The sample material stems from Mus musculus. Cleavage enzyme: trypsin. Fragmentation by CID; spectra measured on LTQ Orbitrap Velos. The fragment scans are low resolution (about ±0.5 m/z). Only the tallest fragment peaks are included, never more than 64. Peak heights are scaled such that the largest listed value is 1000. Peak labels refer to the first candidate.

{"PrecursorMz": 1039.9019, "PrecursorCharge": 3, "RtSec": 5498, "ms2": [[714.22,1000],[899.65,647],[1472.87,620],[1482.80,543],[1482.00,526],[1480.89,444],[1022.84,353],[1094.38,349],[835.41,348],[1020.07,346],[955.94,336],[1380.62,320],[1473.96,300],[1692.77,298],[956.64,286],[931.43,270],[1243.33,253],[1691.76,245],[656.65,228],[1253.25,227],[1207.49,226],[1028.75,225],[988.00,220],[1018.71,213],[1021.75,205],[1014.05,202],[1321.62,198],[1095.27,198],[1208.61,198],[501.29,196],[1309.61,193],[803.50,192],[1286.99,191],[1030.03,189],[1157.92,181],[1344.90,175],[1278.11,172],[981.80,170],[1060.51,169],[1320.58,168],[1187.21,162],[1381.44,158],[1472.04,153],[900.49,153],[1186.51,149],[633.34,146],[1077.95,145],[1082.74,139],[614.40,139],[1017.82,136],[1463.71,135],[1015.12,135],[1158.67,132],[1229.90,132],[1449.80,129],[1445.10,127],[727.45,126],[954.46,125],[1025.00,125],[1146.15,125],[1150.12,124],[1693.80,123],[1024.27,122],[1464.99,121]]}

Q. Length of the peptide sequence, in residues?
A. It has 23 residues.

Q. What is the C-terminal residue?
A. Arginine, R.

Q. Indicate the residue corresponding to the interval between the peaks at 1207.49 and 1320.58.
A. Here the gap is 113.09, a match for leucine or isoleucine (L/I) with its residue mass of 113.08.

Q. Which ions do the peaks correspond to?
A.
- 633.34: y5+
- 803.50: y7+ +GL
- 931.43: y8+ +Q
- 1060.51: y9+ +E
- 1207.49: y10+ +F
- 1320.58: y11+ +L
- 1449.80: y12+ +E
- 1691.76: y14+ +NQ
- 1082.74: y16++ +K[TMT6plex]D
- 1309.61: y20++
- 1344.90: y21++ +A
- 1380.62: y22++ +A
- 501.29: b3+ +[TMT6plex]-EAA
- 614.40: b4+ +L
- 727.45: b5+ +L
- 954.46: b7+ +NL
- 656.65: b8++ +K[TMT6plex]
- 714.22: b9++ +D
- 899.65: b12++ +NQE
- 955.94: b13++ +L
- 1030.03: b14++ +F
- 1094.38: b15++ +E
- 1186.51: b17++ +QG
- 1243.33: b18++ +L
- 1286.99: b19++ +S
- 835.41: b11++ or y19+++
- 1208.61: y10+ iso1
- 1692.77: y14+ iso1

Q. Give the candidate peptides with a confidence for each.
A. [TMT6plex]-EAALLNLK[TMT6plex]DNQELFEQGLSFSHR - 0.99

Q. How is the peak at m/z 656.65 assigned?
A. m/z 656.65 is due to b8++, that is, the first 8 residues (EAALLNLK), charge 2+.